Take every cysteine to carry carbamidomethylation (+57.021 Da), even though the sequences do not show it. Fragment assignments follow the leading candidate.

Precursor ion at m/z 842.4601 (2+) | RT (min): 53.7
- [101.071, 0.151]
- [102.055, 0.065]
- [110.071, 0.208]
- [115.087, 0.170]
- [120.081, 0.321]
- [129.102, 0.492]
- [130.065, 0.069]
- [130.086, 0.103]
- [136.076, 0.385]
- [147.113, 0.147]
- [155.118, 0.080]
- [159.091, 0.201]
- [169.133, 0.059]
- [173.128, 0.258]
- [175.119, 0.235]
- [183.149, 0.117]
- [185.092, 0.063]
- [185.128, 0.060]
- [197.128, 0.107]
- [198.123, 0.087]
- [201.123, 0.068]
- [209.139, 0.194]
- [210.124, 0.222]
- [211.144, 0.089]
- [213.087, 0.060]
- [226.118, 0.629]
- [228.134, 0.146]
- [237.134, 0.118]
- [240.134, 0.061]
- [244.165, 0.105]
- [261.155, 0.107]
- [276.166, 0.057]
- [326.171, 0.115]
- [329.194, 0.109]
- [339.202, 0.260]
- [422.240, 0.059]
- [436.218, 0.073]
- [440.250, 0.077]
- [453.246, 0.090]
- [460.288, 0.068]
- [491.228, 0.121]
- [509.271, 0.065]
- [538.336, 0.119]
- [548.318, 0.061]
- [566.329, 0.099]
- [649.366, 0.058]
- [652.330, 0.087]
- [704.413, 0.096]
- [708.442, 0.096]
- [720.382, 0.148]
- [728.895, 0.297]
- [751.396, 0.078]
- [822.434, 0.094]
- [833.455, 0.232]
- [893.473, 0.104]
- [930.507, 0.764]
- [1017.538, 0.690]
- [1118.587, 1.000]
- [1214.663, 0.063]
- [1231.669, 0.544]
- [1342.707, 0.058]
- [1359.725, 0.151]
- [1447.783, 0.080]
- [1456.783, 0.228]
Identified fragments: 101.071: imm Q, 102.055: imm E, 129.102: a1, 175.119: y1, 185.092: internal-SP, 185.128: internal-AL, 198.123: internal-PQ-CO, 210.124: b2-H2O, 226.118: internal-PQ, 228.134: b2, 276.166: y2, 339.202: internal-PQL, 436.218: b4-NH3, 440.250: internal-PQLT, 453.246: b4, 460.288: y4, 509.271: y9++, 538.336: a5, 548.318: b5-H2O, 566.329: b5, 649.366: b6-H2O, 704.413: y6, 720.382: y13-NH3++, 728.895: y13++, 833.455: y7, 930.507: y8, 1017.538: y9, 1118.587: y10, 1231.669: y11, 1342.707: y12-NH3, 1359.725: y12, 1456.783: y13
Leading candidate: K[+27.9949]APQLTSPELMALTR (about even); [+27.9949]-KAPQLTSPELMALTR (less likely)
The fragments leave the site open.
Observed mass: 1682.906 Da

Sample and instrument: For digestion, trypsin was used. The instrument was Q Exactive HF-X.